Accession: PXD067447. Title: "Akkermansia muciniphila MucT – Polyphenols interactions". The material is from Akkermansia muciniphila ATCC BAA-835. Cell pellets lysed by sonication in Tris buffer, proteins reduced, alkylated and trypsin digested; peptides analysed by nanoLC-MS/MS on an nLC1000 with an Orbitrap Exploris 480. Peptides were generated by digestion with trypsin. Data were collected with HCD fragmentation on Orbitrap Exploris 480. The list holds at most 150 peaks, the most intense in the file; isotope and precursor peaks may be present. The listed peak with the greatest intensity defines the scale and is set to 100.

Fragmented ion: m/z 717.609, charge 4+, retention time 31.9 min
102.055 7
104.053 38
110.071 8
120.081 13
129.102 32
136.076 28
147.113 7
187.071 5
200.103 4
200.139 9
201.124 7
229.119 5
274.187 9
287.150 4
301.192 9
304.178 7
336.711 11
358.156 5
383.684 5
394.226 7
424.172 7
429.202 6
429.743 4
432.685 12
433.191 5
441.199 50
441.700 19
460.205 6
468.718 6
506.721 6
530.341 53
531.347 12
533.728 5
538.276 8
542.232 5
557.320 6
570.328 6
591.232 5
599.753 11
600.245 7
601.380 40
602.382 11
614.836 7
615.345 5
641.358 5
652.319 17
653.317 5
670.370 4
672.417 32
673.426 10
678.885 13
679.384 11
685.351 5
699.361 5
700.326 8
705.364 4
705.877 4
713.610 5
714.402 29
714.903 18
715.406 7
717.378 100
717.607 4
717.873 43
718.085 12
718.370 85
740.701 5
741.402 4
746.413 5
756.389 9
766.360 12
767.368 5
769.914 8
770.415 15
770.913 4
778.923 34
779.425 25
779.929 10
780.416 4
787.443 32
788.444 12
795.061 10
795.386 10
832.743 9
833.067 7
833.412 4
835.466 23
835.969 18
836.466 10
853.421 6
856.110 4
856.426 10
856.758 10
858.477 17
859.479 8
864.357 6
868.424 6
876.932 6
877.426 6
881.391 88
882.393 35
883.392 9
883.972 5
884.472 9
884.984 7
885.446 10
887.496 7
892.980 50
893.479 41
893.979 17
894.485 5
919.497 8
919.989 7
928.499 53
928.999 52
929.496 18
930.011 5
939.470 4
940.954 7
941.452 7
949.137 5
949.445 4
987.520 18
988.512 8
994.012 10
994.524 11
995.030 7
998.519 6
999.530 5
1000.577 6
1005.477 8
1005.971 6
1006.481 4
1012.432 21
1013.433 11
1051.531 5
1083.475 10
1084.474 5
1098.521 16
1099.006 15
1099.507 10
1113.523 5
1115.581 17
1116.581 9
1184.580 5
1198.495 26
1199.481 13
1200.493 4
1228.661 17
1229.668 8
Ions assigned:
y1 147.11
y5 530.34
y6 601.38
y6^2 301.19
y7 672.42
y7^2 336.71
y8 787.44
y8^2 394.23
y9 858.48
y9^2 429.74
y10 987.52
y11 1115.58
y12 1228.66
y12^2 614.84
y13^2 678.89
y14^2 714.40
y15^2 778.92
y16^2 835.47
y16^3 557.32
y17^2 892.98
y18^2 928.50
y19^2 994.01
y20^2 1051.53
b2 304.18
b4 538.28
b5 652.32
b6 766.36
b6^2 383.68
b7 881.39
b7^2 441.20
b8 1012.43
b8^2 506.72
b9 1083.48
b9^2 542.23
b10 1198.50
b10^2 599.75
b15^2 876.93
b16^2 940.95
b17^2 1005.48
y1-H2O 129.10
y8-NH3 770.42
y13-NH3^2 670.37
y15-H2O^2 769.91
y17-H2O^2 883.97
y17-NH3^2 884.47
y18-H2O^2 919.50
b2-NH3 287.15
b7-NH3 864.36
b7-NH3^2 432.69
b9-NH3^2 533.73
b10-NH3^2 591.23
precursor^4 717.61
int. AD 187.07
int. AAG 200.10
int. AK 200.14
int. DL-CO 201.12
int. DL 229.12
int. ADLE 429.20
imm E 102.06
imm M 104.05
imm F 120.08
imm Y 136.08
b7-NH3^2 isotope 433.19
b7^2 isotope 441.70
y5 isotope 531.35
y6 isotope 602.38
b5 isotope 653.32
y7 isotope 673.43
y13^2 isotope 679.38
y14^2 isotope 714.90
y14^2 2nd isotope 715.41
b6 isotope 767.37
y15^2 isotope 779.43
y15^2 2nd isotope 779.93
y8 isotope 788.44
y16^2 isotope 835.97
y16^2 2nd isotope 836.47
y9 isotope 859.48
b7 isotope 882.39
b7 2nd isotope 883.39
y17^2 isotope 893.48
y17^2 2nd isotope 893.98
y17^2 3rd isotope 894.49
y18^2 isotope 929.00
y18^2 2nd isotope 929.50
b16^2 isotope 941.45
b17^2 isotope 1005.97
b17^2 2nd isotope 1006.48
b8 isotope 1013.43
b9 isotope 1084.47
y11 isotope 1116.58
y12 isotope 1229.67
Ranked matches:
#1 FRYANNDMADLEAKLQEADAAGARVK (prob. 99%)
PTMs: none
Backbone bonds with an ion: 20 of 25
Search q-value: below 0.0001